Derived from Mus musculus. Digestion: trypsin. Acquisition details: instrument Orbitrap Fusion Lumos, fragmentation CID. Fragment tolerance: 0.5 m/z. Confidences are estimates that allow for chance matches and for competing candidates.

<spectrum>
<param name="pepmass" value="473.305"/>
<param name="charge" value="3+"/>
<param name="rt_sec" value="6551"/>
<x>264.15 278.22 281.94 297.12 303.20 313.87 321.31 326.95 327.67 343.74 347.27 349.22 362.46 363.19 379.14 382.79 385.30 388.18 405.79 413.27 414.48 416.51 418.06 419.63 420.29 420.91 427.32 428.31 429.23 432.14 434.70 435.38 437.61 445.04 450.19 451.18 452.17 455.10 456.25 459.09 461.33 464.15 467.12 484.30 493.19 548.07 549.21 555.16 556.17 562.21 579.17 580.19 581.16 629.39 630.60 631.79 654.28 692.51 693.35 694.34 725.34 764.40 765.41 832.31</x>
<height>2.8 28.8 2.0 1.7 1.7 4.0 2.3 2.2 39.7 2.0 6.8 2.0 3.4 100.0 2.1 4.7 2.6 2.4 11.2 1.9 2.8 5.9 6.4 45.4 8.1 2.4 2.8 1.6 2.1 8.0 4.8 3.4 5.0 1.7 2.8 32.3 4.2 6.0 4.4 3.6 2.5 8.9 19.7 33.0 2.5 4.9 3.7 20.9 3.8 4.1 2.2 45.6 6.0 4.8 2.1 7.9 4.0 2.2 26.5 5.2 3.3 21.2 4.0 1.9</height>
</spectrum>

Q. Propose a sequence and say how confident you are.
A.
1. [+304.2071]-IHVALEK[+304.2071] (confidence 99%)

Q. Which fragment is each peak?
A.
- 363.19: b4^2+
- 580.19: y2
- 419.63: b5^2+
- 327.67: b3^2+
- 484.30: b6^2+
- 451.18: y1
- 278.22: b2^2+
- 693.35: y3
- 764.40: y4
- 555.16: b2
- 467.12: precursor-H2O^3+
- 432.14: y5^2+
- 581.16: y2 iso1
- 694.34: y3 iso1
- 452.17: y1 iso1
- 562.21: y2-H2O
- 765.41: y4 iso1
- 654.28: b3
- 556.17: b2 iso1
- 725.34: b4

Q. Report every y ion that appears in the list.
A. y1, y2, y3, y4 and y5.

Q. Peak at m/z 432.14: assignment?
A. m/z 432.14 corresponds to y5^2+, i.e. the last 5 residues (VALEK), charge 2+.